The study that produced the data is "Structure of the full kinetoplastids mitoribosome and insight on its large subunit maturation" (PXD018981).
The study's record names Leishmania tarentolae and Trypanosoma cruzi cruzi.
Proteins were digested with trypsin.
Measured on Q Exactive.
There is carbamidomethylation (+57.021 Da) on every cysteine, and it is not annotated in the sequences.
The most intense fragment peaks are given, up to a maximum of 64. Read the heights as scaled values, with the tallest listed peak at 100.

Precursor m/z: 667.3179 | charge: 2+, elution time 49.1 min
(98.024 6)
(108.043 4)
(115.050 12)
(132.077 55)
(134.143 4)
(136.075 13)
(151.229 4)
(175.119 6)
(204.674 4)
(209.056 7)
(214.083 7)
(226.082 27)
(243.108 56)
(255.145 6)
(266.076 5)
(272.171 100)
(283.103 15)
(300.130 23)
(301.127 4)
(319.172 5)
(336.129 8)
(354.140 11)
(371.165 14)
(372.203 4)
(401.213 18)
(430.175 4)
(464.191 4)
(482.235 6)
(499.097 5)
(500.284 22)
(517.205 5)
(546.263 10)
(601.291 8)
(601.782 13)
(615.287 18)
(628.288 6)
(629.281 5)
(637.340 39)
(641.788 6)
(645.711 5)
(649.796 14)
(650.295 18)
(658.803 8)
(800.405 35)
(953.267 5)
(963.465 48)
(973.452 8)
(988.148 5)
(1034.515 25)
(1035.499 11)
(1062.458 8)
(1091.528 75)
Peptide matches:
- NQGAYYHVEPR - 99%
Chemical formula: C59H84N18O18
Calculated monoisotopic mass: 1332.6211 Da
Precursor mass error: +0.1 ppm
Explained intensity: 72%
Bond coverage: 9 of 10
Observed mass: 1332.621 Da
Fragment assignments:
  136.075 imm(Y)
  175.119 y1
  226.082 b2-NH3
  243.108 b2
  255.145 y2-NH3
  272.171 y2
  283.103 b3-NH3
  300.130 b3
  301.127 YH internal
  319.172 y5^2
  354.140 b4-NH3
  371.165 b4
  401.213 y3
  464.191 YYH internal
  482.235 y7^2
  500.284 y4
  517.205 b5-NH3
  546.263 y9^2
  601.291 y10-H2O^2
  601.782 y10-NH3^2
  637.340 y5
  658.803 prec-NH3^2
  800.405 y6
  963.465 y7
  1034.515 y8
  1062.458 b9
  1091.528 y9